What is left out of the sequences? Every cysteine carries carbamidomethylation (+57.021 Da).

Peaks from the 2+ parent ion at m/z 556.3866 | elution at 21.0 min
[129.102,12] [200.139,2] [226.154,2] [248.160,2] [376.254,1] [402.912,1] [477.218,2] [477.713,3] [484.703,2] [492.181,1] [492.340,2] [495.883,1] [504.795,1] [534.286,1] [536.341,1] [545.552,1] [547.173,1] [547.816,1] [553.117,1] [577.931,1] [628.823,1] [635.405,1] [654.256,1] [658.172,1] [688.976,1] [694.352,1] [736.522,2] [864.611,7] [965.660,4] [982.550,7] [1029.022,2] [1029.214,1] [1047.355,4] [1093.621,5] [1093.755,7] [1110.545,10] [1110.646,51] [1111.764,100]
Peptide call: RIKKPIKTK
Match confidence: 0.90
PTMs: none
Chemical formula: C51H98N16O11
Matched intensity: 52%
Bond coverage: 3 of 8
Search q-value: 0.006
Protein match: Formin-like protein 3 (FMNL3, Q8IVF7)
Protein positions: 560-568
Measured neutral mass: 1110.759 Da
Residues whose order the peaks leave open: R1-I6
Explained peaks:
[129.102,12] [y1-H2O] [200.139,2] [?] [226.154,2] [?] [248.160,2] [y2] [376.254,1] [y3] [402.912,1] [?] [477.218,2] [?] [477.713,3] [?] [484.703,2] [?] [492.181,1] [?] [492.340,2] [?] [495.883,1] [?] [504.795,1] [?] [534.286,1] [?] [536.341,1] [?] [545.552,1] [?] [547.173,1] [?] [547.816,1] [?] [553.117,1] [?] [577.931,1] [?] [628.823,1] [?] [635.405,1] [?] [654.256,1] [?] [658.172,1] [?] [688.976,1] [?] [694.352,1] [?] [736.522,2] [b6] [864.611,7] [b7] [965.660,4] [b8] [982.550,7] [?] [1029.022,2] [?] [1029.214,1] [?] [1047.355,4] [?] [1093.621,5] [?] [1093.755,7] [?] [1110.545,10] [?] [1110.646,51] [?] [1111.764,100] [prec]

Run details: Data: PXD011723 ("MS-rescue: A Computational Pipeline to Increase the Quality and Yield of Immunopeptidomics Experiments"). The sample material stems from Homo sapiens. Detergent lysis, W6/32 anti-HLA class I immunoprecipitation, acid elution, reversed-phase prefractionation pooled into two fractions (odd/even), nano-UPLC-MS/MS on Orbitrap Fusion Lumos, unspecific cleavage, label-free. Sample preparation did not include digestion with a protease. Source instrument: Orbitrap Fusion Lumos.